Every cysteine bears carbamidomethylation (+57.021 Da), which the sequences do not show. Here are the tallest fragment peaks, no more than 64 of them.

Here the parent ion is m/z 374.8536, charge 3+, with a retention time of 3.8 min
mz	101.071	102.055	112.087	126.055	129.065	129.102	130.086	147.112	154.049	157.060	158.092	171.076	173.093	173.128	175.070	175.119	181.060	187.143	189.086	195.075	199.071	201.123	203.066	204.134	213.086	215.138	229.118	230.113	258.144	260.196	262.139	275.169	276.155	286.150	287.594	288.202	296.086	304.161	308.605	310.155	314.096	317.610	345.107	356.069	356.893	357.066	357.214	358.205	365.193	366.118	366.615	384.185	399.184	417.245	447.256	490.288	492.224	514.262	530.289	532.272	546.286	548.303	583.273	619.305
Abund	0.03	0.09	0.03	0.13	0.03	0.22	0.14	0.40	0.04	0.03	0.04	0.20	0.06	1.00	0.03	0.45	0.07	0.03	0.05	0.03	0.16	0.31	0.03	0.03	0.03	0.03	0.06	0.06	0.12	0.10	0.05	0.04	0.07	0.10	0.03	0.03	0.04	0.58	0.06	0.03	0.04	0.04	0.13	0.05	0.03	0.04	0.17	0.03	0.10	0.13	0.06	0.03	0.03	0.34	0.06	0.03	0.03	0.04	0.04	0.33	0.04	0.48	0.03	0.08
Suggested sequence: LNFESDNVGK
Assignment confidence: high
Competing matches: none
Chemical formula: C48H75N13O18
Calculated monoisotopic mass: 1121.5353 Da
Precursor error: +3.3 ppm
Matched intensity: 23%
Bonds covered: 5 of 9
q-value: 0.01
Residues the ladder does not order: L1-E4, N7-V8
Explained peaks: 102.055: immonium E, 129.102: y_1-H2O+, 130.086: y_1-NH3+, 147.112: y_1+, 204.134: y_2+, 310.155: y_6++, 417.245: y_4+, 514.262: y_5-H2O+, 532.272: y_5+, 619.305: y_6+

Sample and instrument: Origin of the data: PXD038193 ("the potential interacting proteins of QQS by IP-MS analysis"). Organism of origin: Arabidopsis thaliana. Digested with trypsin. The instrument in this experiment was LTQ; ions were fragmented by HCD.